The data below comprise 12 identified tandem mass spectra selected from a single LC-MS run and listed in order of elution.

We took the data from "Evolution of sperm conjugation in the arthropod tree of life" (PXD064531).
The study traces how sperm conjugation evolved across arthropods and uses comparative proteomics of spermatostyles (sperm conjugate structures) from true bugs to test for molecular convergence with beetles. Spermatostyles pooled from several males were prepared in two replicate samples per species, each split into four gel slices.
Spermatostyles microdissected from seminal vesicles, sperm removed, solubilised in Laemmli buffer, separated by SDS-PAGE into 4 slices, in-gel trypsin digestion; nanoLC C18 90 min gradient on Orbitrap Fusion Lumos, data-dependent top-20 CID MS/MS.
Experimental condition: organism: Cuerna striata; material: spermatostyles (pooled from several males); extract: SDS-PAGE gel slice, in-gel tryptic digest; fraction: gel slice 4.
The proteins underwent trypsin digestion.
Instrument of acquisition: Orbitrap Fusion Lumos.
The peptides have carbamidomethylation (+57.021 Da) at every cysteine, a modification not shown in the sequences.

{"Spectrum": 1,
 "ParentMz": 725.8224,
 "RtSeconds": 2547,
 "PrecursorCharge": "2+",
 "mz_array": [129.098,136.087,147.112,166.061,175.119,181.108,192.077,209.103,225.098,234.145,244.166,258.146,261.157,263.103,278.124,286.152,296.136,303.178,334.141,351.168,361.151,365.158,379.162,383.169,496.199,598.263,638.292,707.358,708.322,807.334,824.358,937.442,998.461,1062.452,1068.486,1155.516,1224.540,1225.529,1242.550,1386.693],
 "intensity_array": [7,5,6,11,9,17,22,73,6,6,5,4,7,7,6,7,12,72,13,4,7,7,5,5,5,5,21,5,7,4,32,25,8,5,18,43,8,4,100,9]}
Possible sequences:
#1 AHSSM(+15.99)LGEGFDQR | highly likely
Theoretical neutral mass: 1449.6307 Da; Intensity explained: 65%; Bond coverage: 5 of 12; Order taken from the database: A1-H2, M5-D11
Ions assigned: 175.12 y1; 303.18 y2; 1068.49 y9; 1155.52 y10; 1242.55 y11; 209.10 b2; 296.14 b3; 383.17 b4; 286.15 y2-NH3; 1224.54 y11-H2O; 1225.53 y11-NH3; 278.12 b3-H2O; 365.16 b4-H2O; 181.11 a2; 225.10 int HS; 263.10 int FD; 334.14 int EGF

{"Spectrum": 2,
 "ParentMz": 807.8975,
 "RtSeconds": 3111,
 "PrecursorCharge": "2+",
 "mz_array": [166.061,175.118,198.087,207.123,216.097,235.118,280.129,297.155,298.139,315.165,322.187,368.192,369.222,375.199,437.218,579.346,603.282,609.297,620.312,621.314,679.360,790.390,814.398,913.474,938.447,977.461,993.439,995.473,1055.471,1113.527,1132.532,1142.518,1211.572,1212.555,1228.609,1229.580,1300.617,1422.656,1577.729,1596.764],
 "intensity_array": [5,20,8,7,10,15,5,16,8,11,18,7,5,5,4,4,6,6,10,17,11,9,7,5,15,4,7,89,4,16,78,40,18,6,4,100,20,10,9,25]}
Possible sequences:
#1 QSVAPHGESISFAER | almost certain
Theoretical neutral mass: 1613.7798 Da; Intensity explained: 70%; Bond coverage: 9 of 14; Order taken from the database: Q1-S2, E8-I10, S11-F12, A13-E14
Ions assigned: 175.12 y1; 375.20 y3; 609.30 y5; 938.45 y8; 995.47 y9; 1132.53 y10; 1229.58 y11; 1300.62 y12; 216.10 b2; 315.17 b3; 620.31 b6; 977.46 y9-H2O; 1211.57 y11-H2O; 1212.56 y11-NH3; 198.09 b2-H2O; 297.16 b3-H2O; 298.14 b3-NH3; 368.19 b4-H2O; 603.28 b6-NH3; 1422.66 b14-H2O; 207.12 int PH-CO; 235.12 int PH

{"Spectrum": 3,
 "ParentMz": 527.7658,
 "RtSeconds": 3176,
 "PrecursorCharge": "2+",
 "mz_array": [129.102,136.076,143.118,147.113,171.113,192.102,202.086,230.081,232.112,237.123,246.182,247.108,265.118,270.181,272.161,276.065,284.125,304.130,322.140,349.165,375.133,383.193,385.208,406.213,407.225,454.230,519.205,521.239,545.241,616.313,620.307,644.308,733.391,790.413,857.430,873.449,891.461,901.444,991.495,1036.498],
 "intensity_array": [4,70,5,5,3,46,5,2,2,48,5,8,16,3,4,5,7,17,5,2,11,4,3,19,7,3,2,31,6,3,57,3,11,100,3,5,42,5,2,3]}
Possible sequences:
#1 YTGIVDCVK | almost certain
Theoretical neutral mass: 1053.5165 Da; Intensity explained: 82%; Bond coverage: 8 of 8; Order taken from the database: none
Ions assigned: 147.11 y1; 246.18 y2; 406.21 y3; 521.24 y4; 620.31 y5; 733.39 y6; 790.41 y7; 891.46 y8; 265.12 b2; 322.14 b3; 129.10 y1-H2O; 873.45 y8-H2O; 247.11 b2-H2O; 304.13 b3-H2O; 237.12 a2; 143.12 int GI-CO; 171.11 int GI; 270.18 int GIV; 272.16 int TGI; 276.07 int DC; 375.13 int VDC; 385.21 int GIVD; 136.08 imm(Y)

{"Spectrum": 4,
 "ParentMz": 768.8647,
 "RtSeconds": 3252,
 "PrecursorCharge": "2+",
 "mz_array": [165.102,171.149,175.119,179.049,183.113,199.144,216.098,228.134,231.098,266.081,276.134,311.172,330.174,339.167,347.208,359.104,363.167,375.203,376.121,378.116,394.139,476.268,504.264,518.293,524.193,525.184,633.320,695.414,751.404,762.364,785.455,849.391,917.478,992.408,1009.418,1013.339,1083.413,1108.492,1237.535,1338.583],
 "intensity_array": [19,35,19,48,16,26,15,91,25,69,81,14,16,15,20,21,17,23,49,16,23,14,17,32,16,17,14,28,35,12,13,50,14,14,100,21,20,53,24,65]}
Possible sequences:
#1 VVTEVCSEDTLER | almost certain
Theoretical neutral mass: 1535.7137 Da; Intensity explained: 35%; Bond coverage: 9 of 12; Order taken from the database: T10-E12
Ions assigned: 175.12 y1; 518.29 y4; 633.32 y5; 762.36 y6; 849.39 y7; 1009.42 y8; 1108.49 y9; 1237.54 y10; 1338.58 y11; 199.14 b2; 171.15 a2

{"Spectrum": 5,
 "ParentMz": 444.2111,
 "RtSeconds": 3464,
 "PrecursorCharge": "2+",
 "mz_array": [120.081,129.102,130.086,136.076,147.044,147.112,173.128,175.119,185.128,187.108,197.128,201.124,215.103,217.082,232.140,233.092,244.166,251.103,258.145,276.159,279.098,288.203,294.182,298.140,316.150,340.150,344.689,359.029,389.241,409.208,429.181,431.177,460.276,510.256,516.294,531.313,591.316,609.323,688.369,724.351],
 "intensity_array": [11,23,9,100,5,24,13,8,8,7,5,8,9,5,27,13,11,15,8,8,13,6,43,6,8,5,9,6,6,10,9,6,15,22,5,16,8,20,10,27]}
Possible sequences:
#1 YDVTDFK | almost certain
Theoretical neutral mass: 886.4072 Da; Intensity explained: 69%; Bond coverage: 6 of 6; Order taken from the database: none
Ions assigned: 147.11 y1; 294.18 y2; 409.21 y3; 510.26 y4; 609.32 y5; 724.35 y6; 279.10 b2; 129.10 y1-H2O; 130.09 y1-NH3; 591.32 y5-H2O; 251.10 a2; 173.13 int VT-CO; 187.11 int DV-CO; 201.12 int VT; 215.10 int DV; 217.08 int TD; 298.14 int DVT-H2O; 316.15 int DVT; 431.18 int DVTD; 120.08 imm(F); 136.08 imm(Y)

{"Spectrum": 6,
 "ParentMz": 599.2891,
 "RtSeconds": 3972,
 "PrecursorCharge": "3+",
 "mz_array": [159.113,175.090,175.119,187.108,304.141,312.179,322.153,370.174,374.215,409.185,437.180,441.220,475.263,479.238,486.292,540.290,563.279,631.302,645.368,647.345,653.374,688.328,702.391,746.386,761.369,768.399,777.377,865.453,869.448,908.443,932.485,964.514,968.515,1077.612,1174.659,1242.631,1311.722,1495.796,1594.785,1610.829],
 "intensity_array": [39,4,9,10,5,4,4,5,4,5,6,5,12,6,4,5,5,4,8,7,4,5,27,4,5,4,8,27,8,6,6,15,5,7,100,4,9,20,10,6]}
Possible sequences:
#1 AMGASHCIVTDLVEHR | highly likely
Theoretical neutral mass: 1794.8505 Da; Intensity explained: 11%; Bond coverage: 8 of 15; Order taken from the database: A1-I8
Ions assigned: 175.12 y1; 312.18 y2; 441.22 y3; 540.29 y4; 653.37 y5; 768.40 y6; 869.45 y7; 968.52 y8; 175.09 a2
Likely co-fragmented peptide: LHGGNPANFLDVGGGSSAK, 3+, precursor 599.97. Ions: 479.24 b5; 563.28 y7; 761.37 b8; 777.38 y9; 908.44 b9

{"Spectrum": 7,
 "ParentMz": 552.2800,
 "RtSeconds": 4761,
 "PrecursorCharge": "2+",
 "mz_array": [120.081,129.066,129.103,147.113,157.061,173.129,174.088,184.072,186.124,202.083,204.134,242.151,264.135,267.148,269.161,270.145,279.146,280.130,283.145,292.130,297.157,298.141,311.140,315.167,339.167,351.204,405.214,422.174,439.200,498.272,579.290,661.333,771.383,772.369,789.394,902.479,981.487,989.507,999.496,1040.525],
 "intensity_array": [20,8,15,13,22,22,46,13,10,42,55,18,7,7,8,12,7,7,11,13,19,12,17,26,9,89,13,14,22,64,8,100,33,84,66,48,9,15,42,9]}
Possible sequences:
#1 NSLQYFFGK | almost certain
Theoretical neutral mass: 1102.5447 Da; Intensity explained: 80%; Bond coverage: 8 of 8; Order taken from the database: none
Ions assigned: 147.11 y1; 204.13 y2; 351.20 y3; 498.27 y4; 661.33 y5; 789.39 y6; 902.48 y7; 989.51 y8; 202.08 b2; 315.17 b3; 129.10 y1-H2O; 186.12 y2-H2O; 772.37 y6-NH3; 184.07 b2-H2O; 297.16 b3-H2O; 298.14 b3-NH3; 174.09 a2; 242.15 int LQ; 264.14 int QY-CO; 283.15 int YF-CO; 292.13 int QY; 311.14 int YF; 405.21 int LQY; 439.20 int QYF; 120.08 imm(F)

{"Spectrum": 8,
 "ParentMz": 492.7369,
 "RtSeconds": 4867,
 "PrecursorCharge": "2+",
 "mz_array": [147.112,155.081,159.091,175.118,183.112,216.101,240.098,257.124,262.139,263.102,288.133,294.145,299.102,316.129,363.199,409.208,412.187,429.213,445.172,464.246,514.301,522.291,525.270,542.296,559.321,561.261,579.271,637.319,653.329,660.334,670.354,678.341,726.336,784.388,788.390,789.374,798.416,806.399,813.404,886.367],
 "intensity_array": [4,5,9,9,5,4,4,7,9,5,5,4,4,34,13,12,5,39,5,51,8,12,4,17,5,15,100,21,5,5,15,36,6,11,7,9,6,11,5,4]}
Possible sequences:
#1 EAFDLFDK | highly likely
Theoretical neutral mass: 983.4600 Da; Intensity explained: 14%; Bond coverage: 6 of 7; Order taken from the database: E1-A2
Ions assigned: 147.11 y1; 262.14 y2; 409.21 y3; 522.29 y4; 637.32 y5; 784.39 y6; 445.17 b4-H2O
Likely co-fragmented peptide: WELLQQVDTSTR, 3+, precursor 492.59. Ions: 175.12 y1; 316.13 b2; 363.20 y3; 429.21 b3; 464.25 y4; 542.30 b4; 579.27 y5; 670.35 b5; 678.34 y6; 798.42 b6; 806.40 y7

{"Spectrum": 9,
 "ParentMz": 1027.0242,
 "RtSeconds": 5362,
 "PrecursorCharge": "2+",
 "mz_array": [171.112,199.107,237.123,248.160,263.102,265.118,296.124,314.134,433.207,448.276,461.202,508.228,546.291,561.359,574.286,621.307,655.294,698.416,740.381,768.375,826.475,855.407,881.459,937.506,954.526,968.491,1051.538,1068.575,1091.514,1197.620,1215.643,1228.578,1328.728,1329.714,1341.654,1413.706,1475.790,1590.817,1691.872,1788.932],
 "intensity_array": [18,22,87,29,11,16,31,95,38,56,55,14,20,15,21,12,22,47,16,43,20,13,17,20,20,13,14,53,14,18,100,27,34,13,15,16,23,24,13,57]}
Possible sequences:
#1 TYPTDFLFNQQHISLTK | almost certain
Theoretical neutral mass: 2052.0316 Da; Intensity explained: 74%; Bond coverage: 13 of 16; Order taken from the database: T1-Y2, S14-L15, T16-K17
Ions assigned: 248.16 y2; 448.28 y4; 561.36 y5; 698.42 y6; 826.48 y7; 954.53 y8; 1068.58 y9; 1215.64 y10; 1328.73 y11; 1475.79 y12; 1590.82 y13; 1691.87 y14; 1788.93 y15; 265.12 b2; 937.51 y8-NH3; 237.12 a2; 171.11 int PT-CO; 199.11 int PT; 263.10 int DF; 296.12 int PTD-H2O; 314.13 int PTD; 461.20 int PTDF; 508.23 int NQQH; 574.29 int PTDFL

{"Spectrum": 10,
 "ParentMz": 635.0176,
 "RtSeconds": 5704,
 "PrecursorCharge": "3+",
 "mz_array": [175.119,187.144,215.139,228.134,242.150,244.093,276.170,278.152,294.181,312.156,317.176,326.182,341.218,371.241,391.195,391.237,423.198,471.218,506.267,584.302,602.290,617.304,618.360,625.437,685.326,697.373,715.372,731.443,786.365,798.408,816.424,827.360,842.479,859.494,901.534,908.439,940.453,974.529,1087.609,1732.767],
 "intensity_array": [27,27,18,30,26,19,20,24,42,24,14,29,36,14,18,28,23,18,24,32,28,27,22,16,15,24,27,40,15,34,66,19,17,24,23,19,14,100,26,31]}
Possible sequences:
#1 FKDPNLTIDQLNILMK | almost certain
Theoretical neutral mass: 1902.0285 Da; Intensity explained: 62%; Bond coverage: 11 of 15; Order taken from the database: F1-K2, P4-N5, N12-I13, M15-K16
Ions assigned: 278.15 y2; 391.24 y3; 618.36 y5; 731.44 y6; 859.49 y7; 974.53 y8; 1087.61 y9; 276.17 b2; 391.20 b3; 602.29 b5; 715.37 b6; 816.42 b7; 842.48 y7-NH3; 471.22 b4-NH3; 697.37 b6-H2O; 798.41 b7-H2O; 187.14 int LT-CO; 215.14 int LT; 228.13 int NL; 242.15 int QL; 244.09 int DQ; 341.22 int LNI

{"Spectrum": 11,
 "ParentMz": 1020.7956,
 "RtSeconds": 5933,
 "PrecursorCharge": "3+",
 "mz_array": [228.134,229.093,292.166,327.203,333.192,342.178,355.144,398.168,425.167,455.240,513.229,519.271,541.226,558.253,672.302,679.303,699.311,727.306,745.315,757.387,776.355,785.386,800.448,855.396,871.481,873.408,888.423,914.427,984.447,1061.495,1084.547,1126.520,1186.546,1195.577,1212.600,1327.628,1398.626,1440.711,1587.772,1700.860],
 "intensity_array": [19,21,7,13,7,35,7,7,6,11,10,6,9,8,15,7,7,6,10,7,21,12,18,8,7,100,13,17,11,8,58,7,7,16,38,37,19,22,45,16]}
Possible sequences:
#1 YKYPPFSENIEFM(+15.99)PDANQPPCWWK | highly likely
Theoretical neutral mass: 3059.3622 Da; Intensity explained: 40%; Bond coverage: 10 of 23; Order taken from the database: Y1-K2, Y3-N9, I10-M13, P14-D15, N17-Q18, W23-K24
Ions assigned: 333.19 y2; 519.27 y3; 679.30 y4; 776.36 y5; 873.41 y6; 558.25 y8²⁺; 1186.55 y9; 1398.63 y11; 292.17 b2; 1126.52 b9; 984.45 y7-NH3; 342.18 int PPF; 355.14 int PPC; 398.17 int PDAN; 541.23 int PPCW; 672.30 int PPFSEN; 727.31 int PPCWW

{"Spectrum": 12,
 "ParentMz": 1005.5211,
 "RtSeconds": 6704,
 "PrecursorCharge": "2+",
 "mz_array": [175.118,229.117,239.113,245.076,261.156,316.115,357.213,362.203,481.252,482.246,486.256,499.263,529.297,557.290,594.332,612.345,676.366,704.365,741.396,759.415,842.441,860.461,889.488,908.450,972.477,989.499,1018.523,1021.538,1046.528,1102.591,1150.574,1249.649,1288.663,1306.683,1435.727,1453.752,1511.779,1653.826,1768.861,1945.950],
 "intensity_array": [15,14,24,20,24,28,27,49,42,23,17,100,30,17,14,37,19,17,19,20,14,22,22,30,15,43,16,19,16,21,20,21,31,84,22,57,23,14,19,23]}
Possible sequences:
#1 KLDEAFGFLETFLHTNK | almost certain
Theoretical neutral mass: 2009.0258 Da; Intensity explained: 89%; Bond coverage: 14 of 16; Order taken from the database: K1-L2, N16-K17
Ions assigned: 261.16 y2; 362.20 y3; 499.26 y4; 612.35 y5; 759.42 y6; 860.46 y7; 989.50 y8; 1102.59 y9; 1249.65 y10; 1306.68 y11; 1453.75 y12; 1653.83 y14; 1768.86 y15; 357.21 b3; 486.26 b4; 557.29 b5; 704.37 b6; 908.45 b8; 1021.54 b9; 1150.57 b10; 1511.78 b13; 481.25 y4-H2O; 594.33 y5-H2O; 741.40 y6-H2O; 842.44 y7-H2O; 972.48 y8-NH3; 1288.66 y11-H2O; 1435.73 y12-H2O; 529.30 a5; 676.37 a6; 229.12 int LD; 239.11 int HT; 245.08 int DE; 316.12 int DEA